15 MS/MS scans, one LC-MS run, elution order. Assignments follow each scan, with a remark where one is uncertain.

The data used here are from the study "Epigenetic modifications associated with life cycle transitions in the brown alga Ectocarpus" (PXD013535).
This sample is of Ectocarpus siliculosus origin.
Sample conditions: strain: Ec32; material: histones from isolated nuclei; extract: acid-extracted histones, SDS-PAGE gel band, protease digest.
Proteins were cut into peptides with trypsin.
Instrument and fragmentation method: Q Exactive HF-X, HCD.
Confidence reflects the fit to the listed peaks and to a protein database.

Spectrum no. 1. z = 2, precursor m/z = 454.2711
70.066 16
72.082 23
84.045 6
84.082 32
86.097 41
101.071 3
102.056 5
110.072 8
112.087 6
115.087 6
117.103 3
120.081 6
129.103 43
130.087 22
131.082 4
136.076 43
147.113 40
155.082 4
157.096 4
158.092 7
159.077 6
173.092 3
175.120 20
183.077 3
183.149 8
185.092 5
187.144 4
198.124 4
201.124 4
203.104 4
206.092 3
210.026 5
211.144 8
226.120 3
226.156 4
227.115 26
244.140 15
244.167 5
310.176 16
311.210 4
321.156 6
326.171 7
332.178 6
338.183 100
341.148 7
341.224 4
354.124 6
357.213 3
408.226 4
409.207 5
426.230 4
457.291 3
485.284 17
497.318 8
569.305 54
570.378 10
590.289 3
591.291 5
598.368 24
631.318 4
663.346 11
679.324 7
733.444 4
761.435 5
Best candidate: RATGVIYK
Conf.: 45%
Not ruled out: something else, probability 55%
Peak assignments:
70.066 16 ?
72.082 23 imm V
84.045 6 ?
84.082 32 imm K-NH3
86.097 41 imm L/I
101.071 3 ?
102.056 5 ?
110.072 8 ?
112.087 6 imm R-NH3
115.087 6 ?
117.103 3 ?
120.081 6 ?
129.103 43 y(1)-H2O
130.087 22 y(1)-NH3
131.082 4 ?
136.076 43 imm Y
147.113 40 y(1)
155.082 4 ?
157.096 4 ?
158.092 7 ?
159.077 6 ?
173.092 3 ?
175.120 20 ?
183.077 3 ?
183.149 8 ?
185.092 5 ?
187.144 4 ?
198.124 4 ?
201.124 4 ?
203.104 4 ?
206.092 3 ?
210.026 5 ?
211.144 8 ?
226.120 3 ?
226.156 4 ?
227.115 26 ?
244.140 15 ?
244.167 5 ?
310.176 16 y(2)
311.210 4 ?
321.156 6 ?
326.171 7 ?
332.178 6 ?
338.183 100 ?
341.148 7 ?
341.224 4 ?
354.124 6 ?
357.213 3 ?
408.226 4 ?
409.207 5 ?
426.230 4 ?
457.291 3 a(5)
485.284 17 b(5)
497.318 8 ?
569.305 54 ?
570.378 10 a(6)
590.289 3 ?
591.291 5 ?
598.368 24 b(6)
631.318 4 ?
663.346 11 ?
679.324 7 ?
733.444 4 ?
761.435 5 b(7)

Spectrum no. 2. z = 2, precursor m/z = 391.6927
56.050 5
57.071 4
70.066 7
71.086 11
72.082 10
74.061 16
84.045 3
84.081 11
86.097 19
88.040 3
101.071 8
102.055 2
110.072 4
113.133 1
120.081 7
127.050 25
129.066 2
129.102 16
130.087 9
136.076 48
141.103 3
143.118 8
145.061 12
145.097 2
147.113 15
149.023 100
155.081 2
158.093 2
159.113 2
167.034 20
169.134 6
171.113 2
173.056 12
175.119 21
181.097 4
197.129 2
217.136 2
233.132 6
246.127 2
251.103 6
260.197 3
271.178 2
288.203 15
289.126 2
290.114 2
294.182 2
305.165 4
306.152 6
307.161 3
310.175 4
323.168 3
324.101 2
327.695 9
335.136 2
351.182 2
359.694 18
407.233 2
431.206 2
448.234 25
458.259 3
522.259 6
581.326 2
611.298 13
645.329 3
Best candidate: no confident match

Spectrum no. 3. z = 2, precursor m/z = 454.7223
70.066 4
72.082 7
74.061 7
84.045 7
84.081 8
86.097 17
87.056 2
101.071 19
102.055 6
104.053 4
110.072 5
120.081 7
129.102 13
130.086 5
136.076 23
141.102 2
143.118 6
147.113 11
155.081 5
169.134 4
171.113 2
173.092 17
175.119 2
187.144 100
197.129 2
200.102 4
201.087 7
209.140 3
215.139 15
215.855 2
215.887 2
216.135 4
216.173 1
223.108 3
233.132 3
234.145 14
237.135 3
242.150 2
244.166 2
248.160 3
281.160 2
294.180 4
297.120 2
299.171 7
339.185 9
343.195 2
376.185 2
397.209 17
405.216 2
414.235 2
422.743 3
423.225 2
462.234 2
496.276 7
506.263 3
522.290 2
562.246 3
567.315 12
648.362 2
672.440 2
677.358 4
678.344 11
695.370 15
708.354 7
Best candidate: AEGEVEFK
Conf.: 85%
Not ruled out: something else, probability 15%
Modifications: none
Protein match: Heat shock protein 90 (Hsp, D8LHY7)
Protein's organism: Ectocarpus siliculosus
Peak assignments:
70.066 4 ?
72.082 7 imm V
74.061 7 ?
84.045 7 imm E-H2O
84.081 8 imm K-NH3
86.097 17 ?
87.056 2 ?
101.071 19 ?
102.055 6 imm E
104.053 4 ?
110.072 5 ?
120.081 7 imm F
129.102 13 y(1)-H2O
130.086 5 y(1)-NH3
136.076 23 ?
141.102 2 ?
143.118 6 ?
147.113 11 y(1)
155.081 5 ?
169.134 4 ?
171.113 2 ?
173.092 17 a(2)
175.119 2 ?
187.144 100 ?
197.129 2 ?
200.102 4 ?
201.087 7 b(2)
209.140 3 ?
215.139 15 ?
215.855 2 ?
215.887 2 ?
216.135 4 ?
216.173 1 ?
223.108 3 ?
233.132 3 ?
234.145 14 ?
237.135 3 ?
242.150 2 ?
244.166 2 ?
248.160 3 ?
281.160 2 ?
294.180 4 y(2)
297.120 2 ?
299.171 7 ?
339.185 9 ?
343.195 2 ?
376.185 2 ?
397.209 17 ?
405.216 2 y(3)-H2O
414.235 2 ?
422.743 3 ?
423.225 2 y(3)
462.234 2 ?
496.276 7 ?
506.263 3 ?
522.290 2 y(4)
562.246 3 ?
567.315 12 ?
648.362 2 ?
672.440 2 ?
677.358 4 ?
678.344 11 ?
695.370 15 ?
708.354 7 y(6)
Probable co-eluting peptide: TLQAVYSK (2+), giving 215.139 [b(2)] | 234.145 [y(2)] | 343.195 [b(3)] | 397.209 [y(3)] | 414.235 [b(4)] | 496.276 [y(4)] | 567.315 [y(5)] | 695.370 [y(6)]

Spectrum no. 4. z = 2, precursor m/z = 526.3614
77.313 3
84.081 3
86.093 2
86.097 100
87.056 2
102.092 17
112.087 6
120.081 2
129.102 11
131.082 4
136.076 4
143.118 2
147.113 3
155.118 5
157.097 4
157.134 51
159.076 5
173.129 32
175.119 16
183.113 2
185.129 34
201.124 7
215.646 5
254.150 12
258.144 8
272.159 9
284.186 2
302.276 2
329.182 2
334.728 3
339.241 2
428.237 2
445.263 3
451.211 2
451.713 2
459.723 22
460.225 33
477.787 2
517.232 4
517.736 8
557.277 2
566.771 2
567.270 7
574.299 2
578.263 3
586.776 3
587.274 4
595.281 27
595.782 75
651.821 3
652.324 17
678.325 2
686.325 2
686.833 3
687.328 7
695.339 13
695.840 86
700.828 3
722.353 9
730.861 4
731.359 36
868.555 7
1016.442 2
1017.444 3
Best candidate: unidentified

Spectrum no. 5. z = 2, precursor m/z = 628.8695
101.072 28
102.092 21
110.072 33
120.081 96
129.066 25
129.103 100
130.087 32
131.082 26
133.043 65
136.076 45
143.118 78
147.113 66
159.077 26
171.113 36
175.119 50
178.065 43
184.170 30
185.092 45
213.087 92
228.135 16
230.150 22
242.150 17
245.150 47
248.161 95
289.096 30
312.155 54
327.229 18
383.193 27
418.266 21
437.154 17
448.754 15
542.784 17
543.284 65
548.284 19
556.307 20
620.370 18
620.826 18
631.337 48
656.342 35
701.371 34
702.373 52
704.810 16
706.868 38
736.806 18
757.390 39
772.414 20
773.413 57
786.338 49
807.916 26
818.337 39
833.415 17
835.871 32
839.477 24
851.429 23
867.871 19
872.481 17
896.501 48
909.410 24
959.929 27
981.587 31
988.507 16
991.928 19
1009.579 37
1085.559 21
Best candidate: AGLERAQGILTK
Conf.: 75%
Not ruled out: VLRDNIQGITK, probability 10%
Another sequence also explains some of the peaks.
Peak assignments, assuming the first:
101.072 28 a(2)
102.092 21 ?
110.072 33 ?
120.081 96 ?
129.066 25 b(2)
129.103 100 y(1)-H2O
130.087 32 y(1)-NH3
131.082 26 ?
133.043 65 ?
136.076 45 ?
143.118 78 ?
147.113 66 y(1)
159.077 26 ?
171.113 36 ?
175.119 50 ?
178.065 43 ?
184.170 30 ?
185.092 45 ?
213.087 92 ?
228.135 16 ?
230.150 22 y(2)-H2O
242.150 17 b(3)
245.150 47 ?
248.161 95 y(2)
289.096 30 ?
312.155 54 ?
327.229 18 ?
383.193 27 ?
418.266 21 ?
437.154 17 ?
448.754 15 b(9)++
542.784 17 ?
543.284 65 ?
548.284 19 ?
556.307 20 ?
620.370 18 ?
620.826 18 ?
631.337 48 ?
656.342 35 ?
701.371 34 ?
702.373 52 ?
704.810 16 ?
706.868 38 ?
736.806 18 ?
757.390 39 ?
772.414 20 ?
773.413 57 ?
786.338 49 ?
807.916 26 ?
818.337 39 ?
833.415 17 ?
835.871 32 ?
839.477 24 ?
851.429 23 ?
867.871 19 ?
872.481 17 ?
896.501 48 b(9)
909.410 24 ?
959.929 27 ?
981.587 31 a(10)
988.507 16 ?
991.928 19 ?
1009.579 37 b(10)
1085.559 21 ?

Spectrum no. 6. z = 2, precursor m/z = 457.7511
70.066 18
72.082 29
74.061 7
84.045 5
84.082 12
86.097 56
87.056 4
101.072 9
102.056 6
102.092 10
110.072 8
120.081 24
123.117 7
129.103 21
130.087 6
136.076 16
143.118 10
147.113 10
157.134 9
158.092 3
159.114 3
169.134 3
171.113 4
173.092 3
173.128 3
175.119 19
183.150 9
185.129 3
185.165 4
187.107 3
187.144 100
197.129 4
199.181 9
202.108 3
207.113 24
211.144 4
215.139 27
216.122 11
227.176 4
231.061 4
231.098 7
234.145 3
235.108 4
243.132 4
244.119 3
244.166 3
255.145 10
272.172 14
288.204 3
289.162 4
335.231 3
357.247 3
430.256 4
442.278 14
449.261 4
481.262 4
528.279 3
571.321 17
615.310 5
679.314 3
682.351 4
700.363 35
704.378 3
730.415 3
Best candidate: TLEEGLPR
Conf.: 90%
Not ruled out: nothing close
Modifications: none
Protein match: Uncharacterized protein (Esi_0018_0041, D7FNH0)
Protein's organism: Ectocarpus siliculosus
Peak assignments:
70.066 18 imm P
72.082 29 ?
74.061 7 a(1)
84.045 5 imm E-H2O
84.082 12 ?
86.097 56 imm L/I
87.056 4 ?
101.072 9 ?
102.056 6 imm E
102.092 10 ?
110.072 8 ?
120.081 24 ?
123.117 7 ?
129.103 21 ?
130.087 6 ?
136.076 16 ?
143.118 10 int. GL-CO
147.113 10 ?
157.134 9 ?
158.092 3 y(1)-NH3
159.114 3 ?
169.134 3 ?
171.113 4 int. GL
173.092 3 ?
173.128 3 ?
175.119 19 y(1)
183.150 9 int. LP-CO
185.129 3 ?
185.165 4 ?
187.107 3 ?
187.144 100 a(2)
197.129 4 b(2)-H2O
199.181 9 ?
202.108 3 ?
207.113 24 ?
211.144 4 int. LP
215.139 27 b(2)
216.122 11 ?
227.176 4 ?
231.061 4 ?
231.098 7 ?
234.145 3 ?
235.108 4 ?
243.132 4 int. LE
244.119 3 ?
244.166 3 ?
255.145 10 y(2)-NH3
272.172 14 y(2)
288.204 3 ?
289.162 4 ?
335.231 3 ?
357.247 3 ?
430.256 4 ?
442.278 14 y(4)
449.261 4 ?
481.262 4 ?
528.279 3 ?
571.321 17 y(5)
615.310 5 ?
679.314 3 ?
682.351 4 y(6)-H2O
700.363 35 y(6)
704.378 3 ?
730.415 3 ?

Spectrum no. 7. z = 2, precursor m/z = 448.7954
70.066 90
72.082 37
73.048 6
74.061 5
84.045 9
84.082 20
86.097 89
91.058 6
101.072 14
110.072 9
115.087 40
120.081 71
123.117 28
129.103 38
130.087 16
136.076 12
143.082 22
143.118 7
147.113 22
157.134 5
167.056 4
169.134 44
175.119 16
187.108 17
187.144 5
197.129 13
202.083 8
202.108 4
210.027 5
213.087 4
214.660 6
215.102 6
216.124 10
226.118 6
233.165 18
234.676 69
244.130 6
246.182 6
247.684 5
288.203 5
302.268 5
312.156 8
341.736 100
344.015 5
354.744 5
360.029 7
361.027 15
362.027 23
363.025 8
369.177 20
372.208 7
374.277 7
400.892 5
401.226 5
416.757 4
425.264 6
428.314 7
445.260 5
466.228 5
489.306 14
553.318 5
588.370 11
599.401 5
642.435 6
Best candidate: unassigned

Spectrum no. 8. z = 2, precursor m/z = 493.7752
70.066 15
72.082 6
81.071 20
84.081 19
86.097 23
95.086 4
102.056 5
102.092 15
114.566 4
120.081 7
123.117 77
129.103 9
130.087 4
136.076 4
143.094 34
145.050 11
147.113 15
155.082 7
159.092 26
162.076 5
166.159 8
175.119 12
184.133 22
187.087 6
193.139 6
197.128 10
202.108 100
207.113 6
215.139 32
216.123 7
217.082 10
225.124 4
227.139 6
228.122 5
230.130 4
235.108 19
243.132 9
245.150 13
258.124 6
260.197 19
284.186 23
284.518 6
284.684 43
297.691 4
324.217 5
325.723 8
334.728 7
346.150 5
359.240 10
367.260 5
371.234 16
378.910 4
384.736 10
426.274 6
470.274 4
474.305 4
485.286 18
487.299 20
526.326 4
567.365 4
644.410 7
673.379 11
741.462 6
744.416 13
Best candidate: ELAWQIAR
Conf.: 85%
Not ruled out: something else, probability 15%
Modifications: none
Protein match: RNA helicase (Esi_0028_0100, D8LK23)
Protein's organism: Ectocarpus siliculosus
Peak assignments:
70.066 15 ?
72.082 6 ?
81.071 20 ?
84.081 19 ?
86.097 23 imm L/I
95.086 4 ?
102.056 5 a(1)
102.092 15 ?
114.566 4 ?
120.081 7 ?
123.117 77 ?
129.103 9 ?
130.087 4 ?
136.076 4 ?
143.094 34 ?
145.050 11 ?
147.113 15 ?
155.082 7 ?
159.092 26 imm W
162.076 5 ?
166.159 8 ?
175.119 12 y(1)
184.133 22 ?
187.087 6 ?
193.139 6 ?
197.128 10 ?
202.108 100 ?
207.113 6 ?
215.139 32 a(2)
216.123 7 ?
217.082 10 ?
225.124 4 b(2)-H2O
227.139 6 ?
228.122 5 ?
230.130 4 ?
235.108 19 ?
243.132 9 b(2)
245.150 13 ?
258.124 6 ?
260.197 19 ?
284.186 23 ?
284.518 6 ?
284.684 43 ?
297.691 4 ?
324.217 5 ?
325.723 8 ?
334.728 7 ?
346.150 5 ?
359.240 10 y(3)
367.260 5 ?
371.234 16 ?
378.910 4 ?
384.736 10 ?
426.274 6 ?
470.274 4 y(4)-NH3
474.305 4 ?
485.286 18 ?
487.299 20 y(4)
526.326 4 ?
567.365 4 ?
644.410 7 ?
673.379 11 y(5)
741.462 6 ?
744.416 13 y(6)

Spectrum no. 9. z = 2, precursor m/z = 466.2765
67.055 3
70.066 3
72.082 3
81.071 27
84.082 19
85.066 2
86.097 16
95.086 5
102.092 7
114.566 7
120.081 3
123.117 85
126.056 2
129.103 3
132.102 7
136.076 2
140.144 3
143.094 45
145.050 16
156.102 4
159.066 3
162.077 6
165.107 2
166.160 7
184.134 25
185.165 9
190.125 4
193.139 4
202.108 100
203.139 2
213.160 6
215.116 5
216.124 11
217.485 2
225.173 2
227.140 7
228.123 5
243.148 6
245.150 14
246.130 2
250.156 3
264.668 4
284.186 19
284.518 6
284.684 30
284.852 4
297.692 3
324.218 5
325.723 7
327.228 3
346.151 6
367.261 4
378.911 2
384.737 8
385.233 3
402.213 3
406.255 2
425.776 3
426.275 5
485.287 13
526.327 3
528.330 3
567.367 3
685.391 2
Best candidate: not identified

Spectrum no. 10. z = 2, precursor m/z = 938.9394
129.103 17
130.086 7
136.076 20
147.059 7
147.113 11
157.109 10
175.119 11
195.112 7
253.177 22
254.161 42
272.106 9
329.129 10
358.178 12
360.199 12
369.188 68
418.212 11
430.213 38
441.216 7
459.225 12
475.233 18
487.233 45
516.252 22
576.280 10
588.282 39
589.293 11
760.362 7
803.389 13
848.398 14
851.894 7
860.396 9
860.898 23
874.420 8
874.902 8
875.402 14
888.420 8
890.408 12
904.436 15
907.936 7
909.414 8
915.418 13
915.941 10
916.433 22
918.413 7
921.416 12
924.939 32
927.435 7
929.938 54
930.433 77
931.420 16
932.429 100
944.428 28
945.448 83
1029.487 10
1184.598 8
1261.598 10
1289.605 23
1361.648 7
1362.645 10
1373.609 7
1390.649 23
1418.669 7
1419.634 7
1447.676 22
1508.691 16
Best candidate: no reliable match

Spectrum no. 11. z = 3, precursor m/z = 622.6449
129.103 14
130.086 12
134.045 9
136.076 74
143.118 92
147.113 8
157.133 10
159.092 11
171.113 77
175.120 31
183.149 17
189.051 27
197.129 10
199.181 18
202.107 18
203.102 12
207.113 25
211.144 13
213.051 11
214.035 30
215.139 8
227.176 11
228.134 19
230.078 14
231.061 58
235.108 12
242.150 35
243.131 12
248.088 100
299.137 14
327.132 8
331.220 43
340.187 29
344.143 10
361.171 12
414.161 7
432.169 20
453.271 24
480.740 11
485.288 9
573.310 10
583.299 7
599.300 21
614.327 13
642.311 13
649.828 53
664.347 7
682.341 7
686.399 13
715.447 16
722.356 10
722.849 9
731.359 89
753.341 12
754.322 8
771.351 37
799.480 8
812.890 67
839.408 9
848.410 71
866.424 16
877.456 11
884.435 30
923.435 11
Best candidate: GLAYYTGTVFEAFDRR
Conf.: 99%
Not ruled out: nothing close
Modifications: none
Protein match: histidine--tRNA ligase (HISRS, D7G621)
Protein's organism: Ectocarpus siliculosus
Peak assignments:
129.103 14 ?
130.086 12 ?
134.045 9 ?
136.076 74 imm Y
143.118 92 a(2)
147.113 8 ?
157.133 10 ?
159.092 11 ?
171.113 77 b(2)
175.120 31 y(1)
183.149 17 ?
189.051 27 ?
197.129 10 ?
199.181 18 ?
202.107 18 ?
203.102 12 ?
207.113 25 int. AY-CO
211.144 13 ?
213.051 11 ?
214.035 30 ?
215.139 8 ?
227.176 11 ?
228.134 19 ?
230.078 14 ?
231.061 58 ?
235.108 12 int. AY
242.150 35 b(3)
243.131 12 ?
248.088 100 ?
299.137 14 int. YY-CO
327.132 8 int. YY
331.220 43 y(2)
340.187 29 ?
344.143 10 ?
361.171 12 ?
414.161 7 ?
432.169 20 ?
453.271 24 ?
480.740 11 ?
485.288 9 ?
573.310 10 ?
583.299 7 ?
599.300 21 y(10)++
614.327 13 ?
642.311 13 ?
649.828 53 y(11)++
664.347 7 y(5)
682.341 7 ?
686.399 13 ?
715.447 16 ?
722.356 10 y(12)-H2O++
722.849 9 y(12)-NH3++
731.359 89 y(12)++
753.341 12 ?
754.322 8 ?
771.351 37 ?
799.480 8 ?
812.890 67 y(13)++
839.408 9 y(14)-H2O++
848.410 71 y(14)++
866.424 16 ?
877.456 11 ?
884.435 30 ?
923.435 11 y(7)-NH3

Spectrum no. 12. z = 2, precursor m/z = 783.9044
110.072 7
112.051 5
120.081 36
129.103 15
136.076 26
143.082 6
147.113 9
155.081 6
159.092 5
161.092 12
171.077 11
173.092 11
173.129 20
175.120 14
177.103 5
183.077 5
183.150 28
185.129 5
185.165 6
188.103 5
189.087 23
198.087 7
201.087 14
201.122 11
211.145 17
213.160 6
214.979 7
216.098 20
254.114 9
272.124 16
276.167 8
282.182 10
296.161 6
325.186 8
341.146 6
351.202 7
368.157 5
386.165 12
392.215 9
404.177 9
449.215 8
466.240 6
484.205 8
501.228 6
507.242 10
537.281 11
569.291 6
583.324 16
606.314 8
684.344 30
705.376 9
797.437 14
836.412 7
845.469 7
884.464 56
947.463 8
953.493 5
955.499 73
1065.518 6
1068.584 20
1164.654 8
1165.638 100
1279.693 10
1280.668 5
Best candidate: unknown

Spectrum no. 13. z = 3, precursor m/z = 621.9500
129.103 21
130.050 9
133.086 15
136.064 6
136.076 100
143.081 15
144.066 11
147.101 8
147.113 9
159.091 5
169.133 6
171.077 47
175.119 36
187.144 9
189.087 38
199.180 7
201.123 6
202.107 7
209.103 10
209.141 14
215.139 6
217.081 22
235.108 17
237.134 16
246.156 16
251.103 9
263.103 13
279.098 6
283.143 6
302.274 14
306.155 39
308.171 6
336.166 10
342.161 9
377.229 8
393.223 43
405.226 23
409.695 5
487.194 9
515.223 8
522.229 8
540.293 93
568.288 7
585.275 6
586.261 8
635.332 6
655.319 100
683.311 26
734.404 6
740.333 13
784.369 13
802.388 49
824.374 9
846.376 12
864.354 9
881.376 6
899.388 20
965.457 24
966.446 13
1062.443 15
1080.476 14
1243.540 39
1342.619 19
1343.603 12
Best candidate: unassigned

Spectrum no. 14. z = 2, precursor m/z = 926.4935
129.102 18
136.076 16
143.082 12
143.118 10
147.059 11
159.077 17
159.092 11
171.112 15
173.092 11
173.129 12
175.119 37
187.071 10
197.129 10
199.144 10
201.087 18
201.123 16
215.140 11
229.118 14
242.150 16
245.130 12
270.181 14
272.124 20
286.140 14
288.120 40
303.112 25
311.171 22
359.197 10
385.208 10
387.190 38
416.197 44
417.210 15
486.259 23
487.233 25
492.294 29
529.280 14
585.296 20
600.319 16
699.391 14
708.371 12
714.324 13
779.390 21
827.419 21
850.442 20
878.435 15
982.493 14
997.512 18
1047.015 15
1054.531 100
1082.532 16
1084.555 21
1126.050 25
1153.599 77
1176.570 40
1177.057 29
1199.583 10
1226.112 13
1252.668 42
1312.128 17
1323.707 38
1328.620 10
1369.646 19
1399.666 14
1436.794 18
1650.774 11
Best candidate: not identified

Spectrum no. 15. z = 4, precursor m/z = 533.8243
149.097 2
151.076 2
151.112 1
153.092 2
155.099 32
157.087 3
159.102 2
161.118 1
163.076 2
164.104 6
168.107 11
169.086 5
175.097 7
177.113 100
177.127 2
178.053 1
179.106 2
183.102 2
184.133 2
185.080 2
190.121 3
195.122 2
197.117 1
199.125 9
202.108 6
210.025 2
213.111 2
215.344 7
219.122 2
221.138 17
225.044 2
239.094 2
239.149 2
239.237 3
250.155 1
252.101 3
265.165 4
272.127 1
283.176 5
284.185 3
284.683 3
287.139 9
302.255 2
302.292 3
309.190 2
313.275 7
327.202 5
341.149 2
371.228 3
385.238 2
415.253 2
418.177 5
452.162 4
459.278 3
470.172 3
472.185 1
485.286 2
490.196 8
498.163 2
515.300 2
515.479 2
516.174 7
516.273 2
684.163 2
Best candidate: no confident match